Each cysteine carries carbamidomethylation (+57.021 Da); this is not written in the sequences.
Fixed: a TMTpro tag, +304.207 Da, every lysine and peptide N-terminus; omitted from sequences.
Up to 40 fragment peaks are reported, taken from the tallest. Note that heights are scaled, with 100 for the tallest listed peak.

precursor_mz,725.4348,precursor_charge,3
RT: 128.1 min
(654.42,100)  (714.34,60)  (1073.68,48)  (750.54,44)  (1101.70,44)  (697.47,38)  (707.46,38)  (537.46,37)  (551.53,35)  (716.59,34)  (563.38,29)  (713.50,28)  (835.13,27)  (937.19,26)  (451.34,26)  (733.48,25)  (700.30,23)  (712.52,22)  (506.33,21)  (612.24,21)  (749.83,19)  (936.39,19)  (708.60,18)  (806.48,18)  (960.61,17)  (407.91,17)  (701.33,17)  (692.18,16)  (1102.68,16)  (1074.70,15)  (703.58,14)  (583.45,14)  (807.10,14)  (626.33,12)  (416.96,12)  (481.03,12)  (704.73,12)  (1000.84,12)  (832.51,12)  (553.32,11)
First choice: ALETIQIPASLGLGFIAR (prob. 0.90)
Mods: only the fixed ones | Formula: C94[13C]7H169N23[15N]2O27 | Precursor error: +1.4 ppm | Share of listed intensity explained: 37% | Bond coverage: 8 of 17 | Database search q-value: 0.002 | Source protein: Unconventional myosin-Va (Myo5a, Q9QYF3) | Protein positions: 1810-1827 | Organism: Rattus norvegicus | Termini: one end was not made by the enzyme
Fragment annotation:
| m/z | ion |
|---|---|
| 1073.68 | b7 |
| 1101.70 | y11 |
| 537.46 | b7++ |
| 551.53 | y11++ |
| 563.38 | y5 |
| 733.48 | y7 |
| 712.52 | b11-H2O++ |
| 506.33 | y4 |
| 749.83 | b12++ |
| 806.48 | b13++ |
| 960.61 | b6 |
| 1102.68 | y11 isotope |
| 1074.70 | b7 isotope |
| 416.96 | b5++ |
| 1000.84 | b17++ |
| 832.51 | b5 |

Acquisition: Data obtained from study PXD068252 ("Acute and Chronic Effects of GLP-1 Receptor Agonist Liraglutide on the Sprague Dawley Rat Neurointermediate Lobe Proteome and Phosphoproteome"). Sampled organism(s): Rattus norvegicus. Recorded for this sample: material: neurointermediate lobe of pituitary; strain: Sprague Dawley; fraction: 10. The proteins had been digested by trypsin. Instrument: Orbitrap Fusion Lumos, CID. Expect fragment mass errors of up to 0.5 m/z.